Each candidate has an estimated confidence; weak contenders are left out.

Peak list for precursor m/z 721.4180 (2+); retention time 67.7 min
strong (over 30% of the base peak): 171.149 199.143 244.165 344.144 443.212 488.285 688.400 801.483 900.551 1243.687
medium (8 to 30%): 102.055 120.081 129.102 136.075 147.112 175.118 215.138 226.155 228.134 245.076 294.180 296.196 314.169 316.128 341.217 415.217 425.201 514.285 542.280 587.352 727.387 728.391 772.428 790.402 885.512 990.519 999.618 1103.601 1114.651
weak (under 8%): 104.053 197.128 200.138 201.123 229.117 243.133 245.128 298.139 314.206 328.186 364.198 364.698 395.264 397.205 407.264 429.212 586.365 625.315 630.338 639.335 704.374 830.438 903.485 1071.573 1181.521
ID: VVEDVVITVPFPK (0.99)
Molecular formula: C69H112N14O19; Bonds covered: 10 of 12; Protein: AP-3 complex subunit mu-1-like (LOC116297723, A0A6P8HZR8); Position in protein: 302-314; Neutral mass: 1440.821 Da; Order not shown by the fragments: P10-F11
Ions assigned: 102.055 = imm(E); 120.081 = imm(F); 129.102 = y1-H2O; 147.112 = y1; 171.149 = a2; 197.128 = int. VP; 199.143 = b2; 201.123 = int. TV; 215.138 = int. IT; 226.155 = y2-H2O; 229.117 = int. VE; 244.165 = y2; 245.076 = int. ED; 245.128 = int. PF; 296.196 = int. VIT-H2O; 314.169 = int. DVV; 314.206 = int. VIT; 328.186 = b3; 344.144 = int. VED; 415.217 = a4; 425.201 = b4-H2O; 443.212 = b4; 488.285 = y4; 514.285 = a5; 542.280 = b5; 587.352 = y5; 688.400 = y6; 801.483 = y7; 900.551 = y8; 999.618 = y9; 1114.651 = y10; 1243.687 = y11
Looks chimeric with: ELEDALADLNIAR (2+), giving 175.118 = y1; 243.133 = b2; 586.365 = y5; 772.428 = y7; 885.512 = y8; 1071.573 = y10

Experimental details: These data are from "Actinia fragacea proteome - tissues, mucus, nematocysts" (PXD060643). The sample analysed here came from Actinia fragacea. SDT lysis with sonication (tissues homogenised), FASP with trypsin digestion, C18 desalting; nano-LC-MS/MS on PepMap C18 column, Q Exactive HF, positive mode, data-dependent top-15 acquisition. Experimental condition: material: nematocysts; extract: SDT buffer protein extract, trypsin digest. The proteins were cleaved with trypsin. The instrument in this experiment was Q Exactive HF.